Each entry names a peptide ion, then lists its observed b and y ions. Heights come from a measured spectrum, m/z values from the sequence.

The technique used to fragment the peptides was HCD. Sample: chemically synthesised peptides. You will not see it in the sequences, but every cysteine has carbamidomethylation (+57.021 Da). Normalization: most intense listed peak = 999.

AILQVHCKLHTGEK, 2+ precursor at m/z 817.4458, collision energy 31
147.113 130 y1
185.128 451 b2
276.155 88 y2
298.213 310 b3
333.177 279 y3
426.271 391 b4
434.225 505 y4
525.340 158 b5
555.280 272 y9²⁺
571.283 408 y5
600.837 93 b10²⁺
604.814 203 y10²⁺
651.361 159 b11²⁺
662.398 173 b6
668.843 274 y11²⁺
679.872 75 b12²⁺
684.367 249 y6
725.385 889 y12²⁺
744.393 381 b13²⁺
781.927 86 y13²⁺
812.462 225 y7
822.429 122 b7
950.524 110 b8
972.493 490 y8
1063.608 191 b9
1109.552 999 y9
1200.667 159 b10
1208.620 450 y10
1301.715 72 b11
1336.679 207 y11

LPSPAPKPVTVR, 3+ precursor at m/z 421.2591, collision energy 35
175.119 491 y1
211.144 334 b2
286.182 247 y5²⁺
298.176 56 b3
350.229 56 y6²⁺
375.235 187 y3
398.756 395 y7²⁺
434.274 166 y8²⁺
466.266 35 b5
474.303 137 y4
482.801 591 y9²⁺
526.317 331 y10²⁺
563.319 29 b6
571.356 999 y5
574.843 175 y11²⁺
699.451 70 y6
796.504 469 y7
867.541 80 y8
964.594 109 y9

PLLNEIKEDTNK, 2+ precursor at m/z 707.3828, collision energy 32
147.113 170 y1
211.144 999 b2
261.156 150 y2
324.228 235 b3
362.203 232 y3
438.271 98 b4
469.271 12 b8²⁺
477.230 136 y4
488.751 16 y8²⁺
545.772 100 y9²⁺
567.314 233 b5
577.309 15 b10²⁺
602.314 355 y10²⁺
606.273 207 y5
634.330 21 b11²⁺
658.856 206 y11²⁺
680.398 87 b6
734.368 311 y6
808.493 26 b7
847.452 264 y7
937.535 34 b8
976.495 174 y8
1052.562 123 b9
1090.537 479 y9
1153.610 29 b10
1203.622 438 y10
1267.653 34 b11
1316.706 107 y11

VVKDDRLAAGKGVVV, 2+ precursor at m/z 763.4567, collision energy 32
199.144 109 b2
217.155 97 y2
577.338 283 b11²⁺
605.849 864 b12²⁺
655.383 999 b13²⁺
664.388 121 y13²⁺
704.917 714 b14²⁺
713.922 130 y14²⁺
897.515 167 b8
968.552 76 b9
1025.574 138 b10
1084.647 84 y11
1153.669 180 b11
1210.690 165 b12

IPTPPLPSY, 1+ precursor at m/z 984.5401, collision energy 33
182.081 2 y1
211.144 45 b2
269.113 11 y2
312.192 23 b3
366.166 145 y3
409.245 69 b4
479.250 17 y4
506.297 77 b5
576.303 44 y5
619.381 168 b6
673.356 999 y6
716.434 4 b7
774.403 27 y7
803.466 9 b8
871.456 32 y8